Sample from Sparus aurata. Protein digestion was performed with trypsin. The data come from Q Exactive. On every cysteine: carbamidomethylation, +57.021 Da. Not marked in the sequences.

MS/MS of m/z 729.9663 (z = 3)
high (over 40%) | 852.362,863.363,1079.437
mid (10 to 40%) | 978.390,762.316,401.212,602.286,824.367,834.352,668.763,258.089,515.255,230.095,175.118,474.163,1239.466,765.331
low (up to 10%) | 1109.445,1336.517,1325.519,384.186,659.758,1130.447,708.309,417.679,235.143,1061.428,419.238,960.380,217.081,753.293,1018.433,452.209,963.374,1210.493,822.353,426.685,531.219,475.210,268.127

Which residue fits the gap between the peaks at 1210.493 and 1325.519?
Subtraction gives 115.026, which matches the residue mass of aspartate (D) (115.027).

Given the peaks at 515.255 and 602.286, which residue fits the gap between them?
The distance between the peaks is 87.031, which fits the residue mass of serine (S), 87.032.

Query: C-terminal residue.
Arginine, R.

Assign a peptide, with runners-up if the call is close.
VYRECGSPCTDTCSNPER
Conf.: near certain, 99%
Other possibilities: none

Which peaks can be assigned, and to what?
175.118 [y1] | 217.081 [internal TD] | 230.095 [internal PC-CO] | 235.143 [a2] | 258.089 [internal PC] | 384.186 [y3-NH3] | 401.212 [y3] | 417.679 [b7-H2O^2] | 419.238 [b3] | 426.685 [b7^2] | 474.163 [internal PCTD] | 475.210 [b8^2] | 515.255 [y4] | 531.219 [y9-H2O^2] | 602.286 [y5] | 659.758 [y11-H2O^2] | 668.763 [y11^2] | 708.309 [b5] | 762.316 [y6] | 765.331 [b6] | 824.367 [a7] | 834.352 [b7-H2O] | 852.362 [b7] | 863.363 [y7] | 960.380 [y8-H2O] | 963.374 [y16^2] | 978.390 [y8] | 1061.428 [y9-H2O] | 1079.437 [y9] | 1109.445 [b9] | 1210.493 [b10] | 1239.466 [y10] | 1325.519 [b11] | 1336.517 [y11]

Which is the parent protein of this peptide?
VWFD domain-containing protein (A0A671WTC0), residues 271 to 288; it is shared, with other genes numbering 1.

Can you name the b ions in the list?
b3, b5, b6, b7, b8, b9, b10 and b11.

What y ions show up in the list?
y1, y3, y4, y5, y6, y7, y8, y9, y10, y11 and y16.